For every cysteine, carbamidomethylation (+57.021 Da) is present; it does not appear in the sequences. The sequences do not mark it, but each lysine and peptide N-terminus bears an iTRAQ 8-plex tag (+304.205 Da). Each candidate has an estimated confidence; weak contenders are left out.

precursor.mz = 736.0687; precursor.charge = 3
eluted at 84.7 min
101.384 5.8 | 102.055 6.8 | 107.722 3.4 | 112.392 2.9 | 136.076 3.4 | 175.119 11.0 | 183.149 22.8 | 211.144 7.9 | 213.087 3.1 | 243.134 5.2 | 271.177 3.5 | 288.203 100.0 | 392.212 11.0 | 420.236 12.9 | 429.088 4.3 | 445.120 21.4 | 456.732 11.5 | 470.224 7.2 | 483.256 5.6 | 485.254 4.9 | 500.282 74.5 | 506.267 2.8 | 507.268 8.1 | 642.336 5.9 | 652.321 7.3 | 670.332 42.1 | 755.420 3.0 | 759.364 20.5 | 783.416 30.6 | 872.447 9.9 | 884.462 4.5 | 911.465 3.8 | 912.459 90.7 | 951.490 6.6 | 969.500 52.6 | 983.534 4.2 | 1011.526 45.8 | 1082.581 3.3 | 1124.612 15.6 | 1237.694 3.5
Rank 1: DSYIEVLLPLGSDPDLR
Confidence: 0.99
Calculated mass: 2205.1836 Da; Backbone bonds with an ion: 13 of 16; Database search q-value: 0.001; Order not fixed by the main ion series: G11-D13, P14-D15
Interpreted peaks: y_2 (288.203) | b_5 (912.459) | y_4 (500.282) | y_9 (969.500) | b_6 (1011.526) | b_3 (670.332) | b_4 (783.416) | internal-LP-CO (183.149) | y_7 (759.364) | b_7 (1124.612) | b_1 (420.236) | y_1 (175.119) | y_8 (872.447) | b_2 (507.268) | internal-LP (211.144) | b_3-H2O (652.321) | internal-PLGSD (470.224) | imm. E (102.055) | y_9-H2O (951.490) | a_3 (642.336) | y_4-NH3 (483.256) | internal-IE (243.134) | y_9(2+) (485.254) | a_5 (884.462) | a_6 (983.534) | y_2-NH3 (271.177) | b_8 (1237.694) | imm. Y (136.076) | y_10 (1082.581) | internal-DP (213.087) | a_4 (755.420)

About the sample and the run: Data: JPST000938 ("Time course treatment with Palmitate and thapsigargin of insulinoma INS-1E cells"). Sample organism: Rattus rattus. Experimental condition: material: INS-1E insulinoma cells; strain: INS-1E. Cleaved with trypsin. The instrument in this experiment was LTQ Orbitrap Velos; ions were fragmented by HCD.